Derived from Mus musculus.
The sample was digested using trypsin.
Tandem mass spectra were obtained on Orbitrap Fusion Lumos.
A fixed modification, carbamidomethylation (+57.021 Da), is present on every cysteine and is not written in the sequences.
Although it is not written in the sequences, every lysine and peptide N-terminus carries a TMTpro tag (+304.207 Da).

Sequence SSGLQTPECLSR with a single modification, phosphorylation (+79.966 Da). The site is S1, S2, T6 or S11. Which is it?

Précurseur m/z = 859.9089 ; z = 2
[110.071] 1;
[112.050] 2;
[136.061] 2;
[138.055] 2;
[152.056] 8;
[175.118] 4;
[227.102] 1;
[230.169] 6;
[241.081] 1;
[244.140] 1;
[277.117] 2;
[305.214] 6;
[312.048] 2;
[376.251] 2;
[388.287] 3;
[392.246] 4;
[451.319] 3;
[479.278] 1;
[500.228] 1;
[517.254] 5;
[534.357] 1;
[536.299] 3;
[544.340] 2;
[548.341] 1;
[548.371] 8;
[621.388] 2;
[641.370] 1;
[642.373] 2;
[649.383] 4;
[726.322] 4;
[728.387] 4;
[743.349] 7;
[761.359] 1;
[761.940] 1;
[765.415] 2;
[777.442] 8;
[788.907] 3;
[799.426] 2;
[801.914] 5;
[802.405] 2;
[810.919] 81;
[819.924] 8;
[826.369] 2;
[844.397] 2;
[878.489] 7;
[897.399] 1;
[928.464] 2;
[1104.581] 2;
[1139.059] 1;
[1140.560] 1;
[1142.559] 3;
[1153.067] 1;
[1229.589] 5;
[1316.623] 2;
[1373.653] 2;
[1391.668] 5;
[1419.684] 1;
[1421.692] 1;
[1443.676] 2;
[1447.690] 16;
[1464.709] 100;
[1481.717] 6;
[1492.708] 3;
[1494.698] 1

Checked against b6 at 878.489 and b8 at 1104.581: S11 fits, no fit for T6. A fit to b4 at 649.383, b5 at 777.442 and b6 at 878.489 is obtained with S11 and not with S2. A fit to b4 at 649.383, b5 at 777.442 and b6 at 878.489 is obtained with S11 and not with S1. SSGLQTPECLS(ph)R, modified at S11.

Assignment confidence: almost certain, 99%
Peak assignments:
* 175.118 = y1
* 244.140 = y2-H3PO4
* 305.214 = tag ion
* 392.246 = b1
* 479.278 = b2
* 517.254 = y4-H3PO4
* 536.299 = b3
* 621.388 = a4
* 649.383 = b4
* 743.349 = y6-H3PO4
* 777.442 = b5
* 810.919 = p-H3PO4²⁺
* 844.397 = y7-H3PO4
* 878.489 = b6
* 1104.581 = b8
* 1142.559 = y10-H3PO4
* 1229.589 = y11-H3PO4